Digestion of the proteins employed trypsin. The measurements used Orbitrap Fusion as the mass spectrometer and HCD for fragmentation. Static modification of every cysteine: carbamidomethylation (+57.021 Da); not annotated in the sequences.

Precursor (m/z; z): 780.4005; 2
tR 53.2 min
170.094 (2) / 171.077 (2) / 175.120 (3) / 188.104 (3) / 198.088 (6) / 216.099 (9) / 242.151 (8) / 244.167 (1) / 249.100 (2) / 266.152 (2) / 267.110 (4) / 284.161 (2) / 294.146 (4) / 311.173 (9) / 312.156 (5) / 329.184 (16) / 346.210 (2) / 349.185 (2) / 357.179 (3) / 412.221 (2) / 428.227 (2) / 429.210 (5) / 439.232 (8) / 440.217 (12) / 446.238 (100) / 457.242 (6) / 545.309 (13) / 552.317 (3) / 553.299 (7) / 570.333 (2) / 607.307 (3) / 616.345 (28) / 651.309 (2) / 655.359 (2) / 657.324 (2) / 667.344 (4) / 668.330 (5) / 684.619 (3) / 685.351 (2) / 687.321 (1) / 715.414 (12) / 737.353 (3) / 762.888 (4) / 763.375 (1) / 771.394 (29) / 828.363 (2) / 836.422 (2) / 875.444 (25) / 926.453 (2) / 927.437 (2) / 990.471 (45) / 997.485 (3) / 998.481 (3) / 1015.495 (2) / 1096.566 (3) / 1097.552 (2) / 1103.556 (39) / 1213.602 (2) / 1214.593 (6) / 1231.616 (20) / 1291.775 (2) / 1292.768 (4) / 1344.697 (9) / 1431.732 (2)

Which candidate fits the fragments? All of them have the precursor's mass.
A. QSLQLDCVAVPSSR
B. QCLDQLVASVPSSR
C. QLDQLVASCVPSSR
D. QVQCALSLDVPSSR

A

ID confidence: high
Explained peaks:
y1+	175.12
y3+	349.19
y4+	446.24
y5+	545.31
y6+	616.35
y7+	715.41
y8+	875.44
y9+	990.47
y10+	1103.56
y11+	1231.62
y12+	1344.70
y13+	1431.73
b2+	216.10
b3+	329.18
b4+	457.24
b5+	570.33
b6+	685.35
b9+	1015.50
y4-H2O+	428.23
y4-NH3+	429.21
y11-H2O+	1213.60
y11-NH3+	1214.59
y11-H2O++	607.31
b2-H2O+	198.09
b3-H2O+	311.17
b3-NH3+	312.16
b4-H2O+	439.23
b4-NH3+	440.22
b5-H2O+	552.32
b5-NH3+	553.30
b6-H2O+	667.34
b6-NH3+	668.33
b7-NH3+	828.36
b8-H2O+	926.45
b8-NH3+	927.44
b9-H2O+	997.49
a2+	188.10
parent-H2O++	771.39
internal LQ	242.15
internal VPS-H2O	266.15
internal VPS	284.16
internal QLD	357.18
b9-H2O+ isotope	998.48